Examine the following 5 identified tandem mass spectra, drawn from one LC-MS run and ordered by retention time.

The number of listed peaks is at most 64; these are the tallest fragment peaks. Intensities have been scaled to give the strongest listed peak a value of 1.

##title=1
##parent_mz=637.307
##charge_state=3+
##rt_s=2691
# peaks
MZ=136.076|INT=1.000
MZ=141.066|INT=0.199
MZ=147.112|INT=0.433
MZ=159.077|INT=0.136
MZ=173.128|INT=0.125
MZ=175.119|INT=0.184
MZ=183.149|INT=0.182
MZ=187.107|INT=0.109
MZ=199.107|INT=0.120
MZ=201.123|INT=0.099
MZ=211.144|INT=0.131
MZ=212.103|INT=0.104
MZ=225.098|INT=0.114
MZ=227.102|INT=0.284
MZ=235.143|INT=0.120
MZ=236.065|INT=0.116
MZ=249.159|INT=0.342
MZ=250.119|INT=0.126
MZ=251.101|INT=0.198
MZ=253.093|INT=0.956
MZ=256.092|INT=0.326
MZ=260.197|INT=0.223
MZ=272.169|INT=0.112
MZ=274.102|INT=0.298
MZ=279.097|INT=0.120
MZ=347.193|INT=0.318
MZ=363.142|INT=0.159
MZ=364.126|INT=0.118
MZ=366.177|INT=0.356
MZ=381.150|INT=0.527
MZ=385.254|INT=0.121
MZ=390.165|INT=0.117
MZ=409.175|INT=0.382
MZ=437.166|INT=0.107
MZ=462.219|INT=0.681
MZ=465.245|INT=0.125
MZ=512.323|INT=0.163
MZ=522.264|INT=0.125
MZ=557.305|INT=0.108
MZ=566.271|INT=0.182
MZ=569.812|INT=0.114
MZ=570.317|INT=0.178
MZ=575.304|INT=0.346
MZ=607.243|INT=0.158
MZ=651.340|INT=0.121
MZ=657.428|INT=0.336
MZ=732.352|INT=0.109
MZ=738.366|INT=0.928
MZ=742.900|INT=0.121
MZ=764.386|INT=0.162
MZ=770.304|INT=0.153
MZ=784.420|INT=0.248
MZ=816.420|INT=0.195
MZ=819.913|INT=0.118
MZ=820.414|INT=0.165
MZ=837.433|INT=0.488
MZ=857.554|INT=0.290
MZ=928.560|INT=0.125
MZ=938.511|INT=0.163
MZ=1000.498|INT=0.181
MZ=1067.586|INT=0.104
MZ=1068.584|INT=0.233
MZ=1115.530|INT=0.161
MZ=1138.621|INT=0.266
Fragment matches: 147.112 = y1 +K; 260.197 = y2 +L; 784.420 = y6; 1138.621 = y9 +PEK; 569.812 = y9 2+; 651.340 = y10 2+ +Y; 764.386 = y12 2+ +PE; 253.093 = b2 +DH; 381.150 = b3 +Q; 607.243 = b5 +PE; 770.304 = b6 +Y; 819.913 = y13-NH3 2+; 363.142 = b3-H2O; 364.126 = b3-NH3; 225.098 = a2; 390.165 = internal PEY; 732.352 = internal PEKDVY; 136.076 = Imm-Y; 570.317 = y9 2+ iso1; 820.414 = y13-NH3 2+ iso1
What it could be:
  DHQPEYPEKDVYFLK picked at isotope +2 [0.90]
PTMs: none
Monoisotopic mass: 1906.9101 Da
Matched intensity: 36%
Neutral mass: 1908.899 Da (M+2 peak)
Order taken from the database: D1-H2, P4-E5, P7-K9, D10-F13

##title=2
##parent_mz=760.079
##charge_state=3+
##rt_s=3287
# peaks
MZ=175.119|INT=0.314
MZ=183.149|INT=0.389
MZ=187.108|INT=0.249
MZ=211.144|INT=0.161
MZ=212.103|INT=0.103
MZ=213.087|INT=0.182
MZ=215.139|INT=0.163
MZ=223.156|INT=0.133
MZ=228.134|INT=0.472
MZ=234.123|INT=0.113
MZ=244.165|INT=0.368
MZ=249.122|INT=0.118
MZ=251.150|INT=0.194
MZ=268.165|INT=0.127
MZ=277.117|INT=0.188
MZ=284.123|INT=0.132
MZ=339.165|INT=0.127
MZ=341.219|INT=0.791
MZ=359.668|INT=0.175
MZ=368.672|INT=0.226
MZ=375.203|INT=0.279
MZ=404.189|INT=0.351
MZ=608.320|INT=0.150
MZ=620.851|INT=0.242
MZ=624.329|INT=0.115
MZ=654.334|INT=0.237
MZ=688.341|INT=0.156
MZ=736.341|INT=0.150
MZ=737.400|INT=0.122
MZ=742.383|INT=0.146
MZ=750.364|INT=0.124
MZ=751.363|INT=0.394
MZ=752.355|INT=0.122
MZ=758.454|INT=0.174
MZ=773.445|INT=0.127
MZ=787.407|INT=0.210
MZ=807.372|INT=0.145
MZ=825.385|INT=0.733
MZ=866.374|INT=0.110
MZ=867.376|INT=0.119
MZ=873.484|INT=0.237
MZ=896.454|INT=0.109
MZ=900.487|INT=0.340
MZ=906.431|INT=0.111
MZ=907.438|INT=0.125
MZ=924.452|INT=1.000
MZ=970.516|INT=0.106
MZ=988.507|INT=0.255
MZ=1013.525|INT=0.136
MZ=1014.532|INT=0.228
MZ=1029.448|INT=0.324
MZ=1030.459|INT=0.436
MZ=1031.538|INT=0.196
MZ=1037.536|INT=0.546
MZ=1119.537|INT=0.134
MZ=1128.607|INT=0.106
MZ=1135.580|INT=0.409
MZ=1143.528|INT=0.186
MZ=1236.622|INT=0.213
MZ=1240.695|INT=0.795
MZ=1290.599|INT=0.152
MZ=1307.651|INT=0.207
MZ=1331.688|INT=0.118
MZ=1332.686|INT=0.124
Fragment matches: 244.165 = y2 +PK; 341.219 = y3 +P; 1240.695 = y12; 620.851 = y12 2+; 825.385 = b8; 924.452 = b9 +V; 1037.536 = b10 +I; 1013.525 = y10-NH3; 736.341 = b7-H2O; 368.672 = b7-H2O 2+; 807.372 = b8-H2O; 404.189 = b8-H2O 2+; 896.454 = a9; 268.165 = internal PIG; 1014.532 = y10-NH3 iso1
What it could be:
  HNSINSTAVIPIGAEGVLYPPK picked at isotope +1 [0.90]
PTMs: none
Monoisotopic mass: 2276.2165 Da
Matched intensity: 38%
Neutral mass: 2277.215 Da (M+1 peak)
Order taken from the database: H1-A8, P11-Y19, P21-K22

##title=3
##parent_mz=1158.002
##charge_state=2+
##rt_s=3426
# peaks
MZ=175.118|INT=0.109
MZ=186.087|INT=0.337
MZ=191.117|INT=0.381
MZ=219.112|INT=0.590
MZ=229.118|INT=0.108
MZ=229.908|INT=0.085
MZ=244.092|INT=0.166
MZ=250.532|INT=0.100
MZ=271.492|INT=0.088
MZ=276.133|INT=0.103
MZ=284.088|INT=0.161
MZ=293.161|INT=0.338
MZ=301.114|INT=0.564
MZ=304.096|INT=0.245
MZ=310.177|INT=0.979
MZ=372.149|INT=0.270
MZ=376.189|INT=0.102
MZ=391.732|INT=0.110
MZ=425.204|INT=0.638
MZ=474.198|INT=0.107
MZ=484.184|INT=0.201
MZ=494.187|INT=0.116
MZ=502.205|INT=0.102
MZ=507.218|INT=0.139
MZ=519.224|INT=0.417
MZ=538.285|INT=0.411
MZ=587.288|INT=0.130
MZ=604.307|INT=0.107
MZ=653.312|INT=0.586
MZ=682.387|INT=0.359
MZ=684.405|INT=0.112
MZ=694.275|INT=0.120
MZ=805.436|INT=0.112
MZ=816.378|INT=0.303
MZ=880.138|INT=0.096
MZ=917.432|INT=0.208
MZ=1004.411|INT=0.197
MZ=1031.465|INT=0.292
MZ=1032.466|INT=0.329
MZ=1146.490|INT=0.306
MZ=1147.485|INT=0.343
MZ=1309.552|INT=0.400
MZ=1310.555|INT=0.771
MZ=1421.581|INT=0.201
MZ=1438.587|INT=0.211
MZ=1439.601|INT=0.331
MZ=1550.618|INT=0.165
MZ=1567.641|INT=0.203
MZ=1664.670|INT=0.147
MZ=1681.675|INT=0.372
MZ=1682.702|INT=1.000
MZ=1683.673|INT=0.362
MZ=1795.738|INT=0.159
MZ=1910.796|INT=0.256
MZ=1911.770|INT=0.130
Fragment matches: 310.177 = y2 +YK; 425.204 = y3 +D; 538.285 = y4 +I; 653.312 = y5 +D; 816.378 = y6 +Y; 917.432 = y7 +T; 1031.465 = y8 +N; 1146.490 = y9 +D; 1309.552 = y10 +Y; 1438.587 = y11 +E; 1681.675 = y13 +DQ; 219.112 = b2 +FA; 276.133 = b3 +G; 519.224 = b5 +QD; 1421.581 = y11-NH3; 1664.670 = y13-NH3; 191.117 = a2; 186.087 = internal GQ; 229.118 = internal DI; 244.092 = internal QD; 301.114 = internal GQD; 372.149 = internal AGQD; 494.187 = internal YDNT; 1032.466 = y8 iso1; 1147.485 = y9 iso1; 1310.555 = y10 iso1; 1439.601 = y11 iso1
What it could be:
  FAGQDIDQEYDNTYDIDYK picked at isotope +2 [0.95]
PTMs: none
Monoisotopic mass: 2311.9757 Da
Matched intensity: 65%
Neutral mass: 2313.989 Da (M+2 peak)
Order taken from the database: F1-A2, Q4-D5, D7-Q8, Y18-K19

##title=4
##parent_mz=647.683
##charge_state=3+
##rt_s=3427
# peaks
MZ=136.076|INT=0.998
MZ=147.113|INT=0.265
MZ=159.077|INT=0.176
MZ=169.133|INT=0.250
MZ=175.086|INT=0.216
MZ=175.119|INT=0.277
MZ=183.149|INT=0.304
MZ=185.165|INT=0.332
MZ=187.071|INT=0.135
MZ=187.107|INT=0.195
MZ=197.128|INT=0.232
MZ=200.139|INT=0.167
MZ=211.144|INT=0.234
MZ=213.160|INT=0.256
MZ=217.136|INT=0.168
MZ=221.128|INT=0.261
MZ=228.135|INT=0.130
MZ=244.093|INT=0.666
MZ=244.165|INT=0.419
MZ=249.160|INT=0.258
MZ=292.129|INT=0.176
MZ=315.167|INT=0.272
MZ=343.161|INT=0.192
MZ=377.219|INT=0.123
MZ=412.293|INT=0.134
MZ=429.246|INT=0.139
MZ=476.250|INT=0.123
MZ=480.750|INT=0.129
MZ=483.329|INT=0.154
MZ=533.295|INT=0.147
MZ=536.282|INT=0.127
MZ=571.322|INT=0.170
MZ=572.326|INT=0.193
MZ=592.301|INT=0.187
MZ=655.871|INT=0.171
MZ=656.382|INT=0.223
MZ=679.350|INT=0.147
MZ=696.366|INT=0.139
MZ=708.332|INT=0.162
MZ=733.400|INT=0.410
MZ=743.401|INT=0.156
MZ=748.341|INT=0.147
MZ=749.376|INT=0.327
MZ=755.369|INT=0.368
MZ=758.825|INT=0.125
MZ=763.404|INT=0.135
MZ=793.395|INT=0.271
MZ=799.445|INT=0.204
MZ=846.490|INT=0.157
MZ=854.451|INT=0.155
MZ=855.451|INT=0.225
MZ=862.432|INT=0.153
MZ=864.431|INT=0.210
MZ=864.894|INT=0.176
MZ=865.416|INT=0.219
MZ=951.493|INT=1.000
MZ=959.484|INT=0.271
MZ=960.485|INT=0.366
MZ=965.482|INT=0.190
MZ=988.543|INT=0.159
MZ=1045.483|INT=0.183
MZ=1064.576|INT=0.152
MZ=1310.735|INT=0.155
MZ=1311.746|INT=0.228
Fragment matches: 147.113 = y1 +K; 244.165 = y2 +P; 429.246 = y4 +GQ; 755.369 = y6 +YY; 951.493 = y8 +PV; 476.250 = y8 2+; 1064.576 = y9 +I; 244.093 = b3 +GAD; 343.161 = b4 +V; 988.543 = b10; 315.167 = a4; 292.129 = internal YAG; 412.293 = internal GLKI; 708.332 = internal PVYYGQ; 136.076 = Imm-Y
What it could be:
  GADVYAGLKIPVYYGQPK picked at isotope +2 [0.99]
PTMs: none
Monoisotopic mass: 1938.0251 Da
Matched intensity: 34%
Neutral mass: 1940.027 Da (M+2 peak)
Order taken from the database: G1-D3, Y5-K9, P11-V12, G15-Q16

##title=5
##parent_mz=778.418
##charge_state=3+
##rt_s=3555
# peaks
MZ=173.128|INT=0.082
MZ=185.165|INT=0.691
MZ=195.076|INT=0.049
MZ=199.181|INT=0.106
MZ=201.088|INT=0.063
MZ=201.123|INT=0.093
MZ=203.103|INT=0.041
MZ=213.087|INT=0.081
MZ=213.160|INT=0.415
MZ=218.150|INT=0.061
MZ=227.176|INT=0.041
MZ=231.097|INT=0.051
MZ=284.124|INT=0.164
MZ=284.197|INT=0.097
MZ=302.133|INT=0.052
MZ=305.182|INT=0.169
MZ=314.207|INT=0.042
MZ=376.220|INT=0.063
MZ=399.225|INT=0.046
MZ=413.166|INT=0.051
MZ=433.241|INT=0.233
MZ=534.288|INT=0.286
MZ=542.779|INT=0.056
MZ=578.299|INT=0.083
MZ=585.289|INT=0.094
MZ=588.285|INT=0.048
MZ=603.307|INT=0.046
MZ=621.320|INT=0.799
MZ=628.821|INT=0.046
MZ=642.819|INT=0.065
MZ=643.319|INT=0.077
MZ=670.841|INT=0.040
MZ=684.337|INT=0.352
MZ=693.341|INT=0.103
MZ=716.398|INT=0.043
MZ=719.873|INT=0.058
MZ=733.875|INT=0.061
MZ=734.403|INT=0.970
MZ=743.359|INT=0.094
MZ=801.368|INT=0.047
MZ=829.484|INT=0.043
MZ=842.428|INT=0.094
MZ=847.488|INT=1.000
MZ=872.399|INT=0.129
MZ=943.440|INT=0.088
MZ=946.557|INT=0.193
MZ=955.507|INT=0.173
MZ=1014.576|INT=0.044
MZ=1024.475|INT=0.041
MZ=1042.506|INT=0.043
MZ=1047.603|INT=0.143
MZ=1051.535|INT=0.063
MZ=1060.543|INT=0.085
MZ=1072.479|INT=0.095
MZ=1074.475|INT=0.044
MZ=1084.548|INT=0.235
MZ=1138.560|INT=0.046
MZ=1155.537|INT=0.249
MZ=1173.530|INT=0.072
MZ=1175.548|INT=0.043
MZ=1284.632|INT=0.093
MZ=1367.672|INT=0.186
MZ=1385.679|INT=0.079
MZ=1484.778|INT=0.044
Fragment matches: 218.150 = y2 +AK; 305.182 = y3 +S; 376.220 = y4 +A; 433.241 = y5 +G; 534.288 = y6 +T; 621.320 = y7 +S; 734.403 = y8 +I; 847.488 = y9 +I; 946.557 = y10 +V; 1047.603 = y11 +T; 213.160 = b2 +VI; 284.197 = b3 +A; 399.225 = b4 +D; 585.289 = b6 +GE; 842.428 = b8 +KE; 955.507 = b9 +I; 1084.548 = b10 +E; 542.779 = b10 2+; 578.299 = b11 2+ +A; 1284.632 = b12 +E; 642.819 = b12 2+; 1385.679 = b13 +T; 693.341 = b13 2+; 201.123 = y2-NH3; 603.307 = y7-H2O; 716.398 = y8-H2O; 829.484 = y9-H2O; 1051.535 = y21-NH3 2+; 1138.560 = b11-NH3; 1367.672 = b13-H2O; 684.337 = b13-H2O 2+; 733.875 = b14-H2O 2+; 185.165 = a2; 199.181 = internal II-CO; 201.088 = internal EA; 203.103 = internal ET-CO; 213.087 = internal ET-H2O; 227.176 = internal II; 231.097 = internal ET; 284.124 = internal AET-H2O; 302.133 = internal AET; 314.207 = internal TVI; 643.319 = b12 2+ iso1
What it could be:
  VIADGEKEIEAETVIISTGASAK picked at isotope +2 [0.99]
PTMs: none
Monoisotopic mass: 2330.2217 Da
Matched intensity: 84%
Neutral mass: 2332.232 Da (M+2 peak)
Order taken from the database: V1-I2, G5-E6, K7-E8, A22-K23

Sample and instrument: The biological material was derived from Maribacter sp. MAR_2009_72. Sample conditions: strain: MAR_2009_72 (DSM 29384); material: cells; medium: HaHa_100V with 0.3 g/L casamino acids; treatment: galactose; dose: 2 g/L; time: harvest at OD600 0.25. Digestion: trypsin. Fragmentation by HCD; spectra measured on Q Exactive HF.